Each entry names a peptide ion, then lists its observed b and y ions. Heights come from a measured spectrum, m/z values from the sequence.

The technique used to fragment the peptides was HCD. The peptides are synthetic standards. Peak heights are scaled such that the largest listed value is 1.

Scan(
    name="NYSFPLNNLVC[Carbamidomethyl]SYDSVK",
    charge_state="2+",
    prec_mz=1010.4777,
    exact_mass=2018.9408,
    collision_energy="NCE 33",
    mass=[147.113, 246.181, 278.114, 333.213, 365.146, 448.240, 611.304, 698.336, 754.874, 858.366, 957.435, 1070.519, 1184.562, 1298.604, 1322.620, 1409.652, 1411.689, 1508.741, 1655.810, 1742.842],
    y=[0.27, 0.05, 1.00, 0.18, 0.31, 0.09, 0.14, 0.23, 0.11, 0.58, 0.52, 0.21, 0.18, 0.34, 0.04, 0.02, 0.14, 0.79, 0.07, 0.07],
    assignment=["y1", "y2", "b2", "y3", "b3", "y4", "y5", "y6", "y13(2+)", "y7", "y8", "y9", "y10", "y11", "b11", "b12", "y12", "y13", "y14", "y15"]
)

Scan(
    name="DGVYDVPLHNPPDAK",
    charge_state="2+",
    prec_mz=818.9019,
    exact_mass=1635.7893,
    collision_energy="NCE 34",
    mass=[147.113, 173.056, 218.150, 272.124, 333.177, 389.696, 430.230, 435.187, 494.764, 527.282, 544.298, 550.214, 641.325, 649.283, 683.344, 778.384, 891.468, 988.521, 996.479, 1087.589, 1110.521, 1202.616, 1365.680, 1419.654],
    y=[0.14, 0.06, 0.22, 0.54, 0.04, 0.04, 0.14, 0.06, 0.10, 1.00, 0.06, 0.15, 0.24, 0.04, 0.07, 0.14, 0.05, 0.89, 0.06, 0.12, 0.07, 0.12, 0.11, 0.02],
    assignment=["y1", "b2", "y2", "b3", "y3", "y7(2+)", "y4", "b4", "y9(2+)", "y5", "y10(2+)", "b5", "y6", "b6", "y12(2+)", "y7", "y8", "y9", "b9", "y10", "b10", "y11", "y12", "b13"]
)

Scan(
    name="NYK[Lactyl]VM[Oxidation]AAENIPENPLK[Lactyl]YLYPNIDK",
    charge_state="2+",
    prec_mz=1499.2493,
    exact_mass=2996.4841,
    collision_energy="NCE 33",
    mass=[147.113, 375.224, 478.230, 577.298, 586.320, 724.333, 749.383, 795.371, 862.467, 1025.530, 1222.577, 1435.783, 1775.921],
    y=[0.08, 0.10, 0.61, 0.12, 1.00, 0.15, 0.41, 0.17, 0.10, 0.20, 0.15, 0.20, 0.26],
    assignment=["y1", "y3", "b3", "b4", "y5", "b5", "y6", "b6", "y7", "y8", "b10", "y11", "y14"]
)

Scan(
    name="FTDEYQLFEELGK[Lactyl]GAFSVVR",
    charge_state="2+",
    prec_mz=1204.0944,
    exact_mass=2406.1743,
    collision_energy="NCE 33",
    mass=[175.119, 249.123, 274.187, 364.150, 493.193, 607.356, 678.393, 735.415, 812.441, 935.531, 992.552, 1105.636, 1234.679, 1363.722, 1510.790, 1623.874],
    y=[1.00, 0.07, 0.10, 0.08, 0.08, 0.06, 0.07, 0.20, 0.09, 0.11, 0.39, 0.14, 0.56, 0.48, 0.21, 0.14],
    assignment=["y1", "b2", "y2", "b3", "b4", "y5", "y6", "y7", "y14(2+)", "y8", "y9", "y10", "y11", "y12", "y13", "y14"]
)